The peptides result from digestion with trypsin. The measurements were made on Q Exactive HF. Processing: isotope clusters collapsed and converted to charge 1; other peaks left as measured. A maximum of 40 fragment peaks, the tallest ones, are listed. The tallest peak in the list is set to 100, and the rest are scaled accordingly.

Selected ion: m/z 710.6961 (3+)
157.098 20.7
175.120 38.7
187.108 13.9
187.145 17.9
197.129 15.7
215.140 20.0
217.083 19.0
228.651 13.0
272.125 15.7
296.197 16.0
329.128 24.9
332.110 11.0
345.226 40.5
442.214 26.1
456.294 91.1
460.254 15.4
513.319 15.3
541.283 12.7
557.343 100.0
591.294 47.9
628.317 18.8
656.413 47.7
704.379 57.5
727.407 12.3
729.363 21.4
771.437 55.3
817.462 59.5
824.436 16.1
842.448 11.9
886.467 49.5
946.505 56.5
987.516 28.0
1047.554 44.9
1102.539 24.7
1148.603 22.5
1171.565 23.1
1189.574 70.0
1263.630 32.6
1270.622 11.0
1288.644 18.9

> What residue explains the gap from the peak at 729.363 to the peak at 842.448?
gap=113.085; residue=leucine or isoleucine (L/I); residue mass=113.084

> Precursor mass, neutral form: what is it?
2129.066 Da, i.e. (m/z − 1.00728) × 3.

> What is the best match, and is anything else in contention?
LTVSPAC(cam)IVSDTDDVTPALR (0.99)

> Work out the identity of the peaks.
175.12 is y(1), 187.11 is int VS, 187.15 is a(2), 197.13 is b(2)-H2O, 215.14 is b(2), 217.08 is int DT, 228.65 is y(4) 2+, 296.20 is b(3)-H2O, 329.13 is int PAC(cam), 332.11 is int DTD, 442.21 is int PAC(cam)I, 456.29 is y(4), 541.28 is int PAC(cam)IV, 557.34 is y(5), 628.32 is int PAC(cam)IVS, 656.41 is y(6), 729.36 is b(7), 771.44 is y(7), 824.44 is b(8)-H2O, 842.45 is b(8), 886.47 is y(8), 987.52 is y(9), 1102.54 is y(10), 1171.57 is y(11)-H2O, 1189.57 is y(11), 1270.62 is y(12)-H2O, 1288.64 is y(12)

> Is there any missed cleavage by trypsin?
No, none.

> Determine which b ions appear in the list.
b2, b7 and b8.

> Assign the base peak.
The m/z 557.343 peak is y(5), meaning the last 5 residues (TPALR), charge 1+.

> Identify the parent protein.
Chaperone protein HtpG (htpG, A0ABY3Z9B6), residues 546 to 565.